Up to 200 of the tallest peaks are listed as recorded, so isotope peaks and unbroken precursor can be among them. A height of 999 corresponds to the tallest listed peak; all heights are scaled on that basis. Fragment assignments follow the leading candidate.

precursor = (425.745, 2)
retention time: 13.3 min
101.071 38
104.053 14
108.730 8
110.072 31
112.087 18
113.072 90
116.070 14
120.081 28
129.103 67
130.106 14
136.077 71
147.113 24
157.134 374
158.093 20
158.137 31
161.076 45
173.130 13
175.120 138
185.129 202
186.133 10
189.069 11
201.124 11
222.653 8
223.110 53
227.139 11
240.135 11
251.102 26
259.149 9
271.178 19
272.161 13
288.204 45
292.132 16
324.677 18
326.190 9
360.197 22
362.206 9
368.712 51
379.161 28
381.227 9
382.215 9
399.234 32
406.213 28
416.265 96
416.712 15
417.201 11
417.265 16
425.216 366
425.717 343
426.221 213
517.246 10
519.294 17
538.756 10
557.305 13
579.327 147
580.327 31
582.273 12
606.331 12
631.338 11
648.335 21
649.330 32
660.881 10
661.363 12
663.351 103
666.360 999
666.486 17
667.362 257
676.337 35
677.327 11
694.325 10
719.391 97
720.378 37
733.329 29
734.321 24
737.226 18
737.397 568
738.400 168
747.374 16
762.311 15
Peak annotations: 175.120 y1; 288.204 y2; 416.265 y3; 579.327 y4; 666.360 y5; 737.397 y6; 185.129 b2; 272.161 b3; 158.093 y1-NH3; 271.178 y2-NH3; 399.234 y3-NH3; 649.330 y5-NH3; 324.677 y5-H2O 2+; 719.391 y6-H2O; 360.197 y6-H2O 2+; 157.134 a2; 223.110 internal SY-CO; 251.102 internal SY; 292.132 internal YQ; 379.161 internal SYQ; 101.071 immonium Q; 112.087 immonium R-NH3; 136.077 immonium Y; 158.137 a2 iso1; 186.133 b2 iso1; 417.265 y3 iso1; 580.327 y4 iso1; 667.362 y5 iso1; 738.400 y6 iso1
Top candidate: LASYQLR
Match confidence: confident
Mods: none | Monoisotopic mass: 849.4709 Da | Intensity explained: 65% | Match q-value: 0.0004 | Organism: Acididesulfobacillus acetoxydans

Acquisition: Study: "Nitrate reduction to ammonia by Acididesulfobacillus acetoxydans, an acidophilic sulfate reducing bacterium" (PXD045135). The sample derives from Acididesulfobacillus acetoxydans. The sample: strain: DSM 29876; material: cells; medium: anoxic basal medium with glycerol and yeast extract; time: mid-exponential phase; treatment: nitrate as electron acceptor (20 mM nitrate). Proteolytic enzyme: trypsin. Setup: Orbitrap Exploris 480, HCD.